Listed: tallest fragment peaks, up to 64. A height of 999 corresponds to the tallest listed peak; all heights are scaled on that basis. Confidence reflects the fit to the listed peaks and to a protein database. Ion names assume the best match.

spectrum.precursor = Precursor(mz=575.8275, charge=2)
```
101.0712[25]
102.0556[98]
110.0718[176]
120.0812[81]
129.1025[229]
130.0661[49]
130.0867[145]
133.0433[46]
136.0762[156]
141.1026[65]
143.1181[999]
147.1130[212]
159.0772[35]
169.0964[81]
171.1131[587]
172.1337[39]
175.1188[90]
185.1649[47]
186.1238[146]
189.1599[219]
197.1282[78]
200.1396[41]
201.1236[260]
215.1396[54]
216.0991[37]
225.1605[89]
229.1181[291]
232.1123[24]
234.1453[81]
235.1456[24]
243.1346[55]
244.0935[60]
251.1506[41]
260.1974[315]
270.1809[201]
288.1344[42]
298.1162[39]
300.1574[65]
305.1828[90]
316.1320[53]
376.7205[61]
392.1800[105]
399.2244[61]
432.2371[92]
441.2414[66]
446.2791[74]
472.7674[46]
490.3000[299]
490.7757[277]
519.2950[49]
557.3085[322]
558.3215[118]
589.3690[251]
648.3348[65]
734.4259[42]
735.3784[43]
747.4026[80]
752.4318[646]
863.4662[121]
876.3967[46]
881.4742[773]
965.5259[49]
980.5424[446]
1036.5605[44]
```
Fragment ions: 147.1130 y1 +K; 234.1453 y2 +S; 305.1828 y3 +A; 490.3000 y4 +K(cam); 589.3690 y5 +V; 752.4318 y6 +Y; 376.7205 y6 2+; 881.4742 y7 +E; 441.2414 y7 2+; 980.5424 y8 +V; 490.7757 y8 2+; 171.1131 b2 +GI; 270.1809 b3 +V; 399.2244 b4 +E; 129.1025 y1-H2O; 130.0867 y1-NH3; 734.4259 y6-H2O; 863.4662 y7-H2O; 432.2371 y7-H2O 2+; 143.1181 a2; 159.0772 int. AS; 201.1236 int. VE-CO; 229.1181 int. VE; 392.1800 int. VEY; 519.2950 int. YVK(cam)A; 102.0556 immonium E; 136.0762 immonium Y
Suggested sequence: GIVEYVK(cam)ASK, 90%
Modifications: carbamidomethylation on K7; Chemical formula: C52H87N13O16; Calculated monoisotopic mass: 1149.6394 Da; Error: +0.9 ppm; Bonds covered: 8 of 9; Source protein: ATP synthase subunit d, mitochondrial (ATP5H, E1C658); Taxon: Gallus gallus; Observed mass: 1149.640 Da; Order not shown by the fragments: G1-I2

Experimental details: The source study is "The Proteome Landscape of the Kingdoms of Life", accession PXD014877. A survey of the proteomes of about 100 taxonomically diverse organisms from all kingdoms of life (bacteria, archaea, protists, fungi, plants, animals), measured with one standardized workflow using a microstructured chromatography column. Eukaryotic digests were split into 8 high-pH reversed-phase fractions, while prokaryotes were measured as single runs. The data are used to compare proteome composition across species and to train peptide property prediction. The sample: organism: Gallus gallus; fraction: high-pH fraction 7. The digesting enzyme was trypsin. These are HCD spectra acquired on Q Exactive.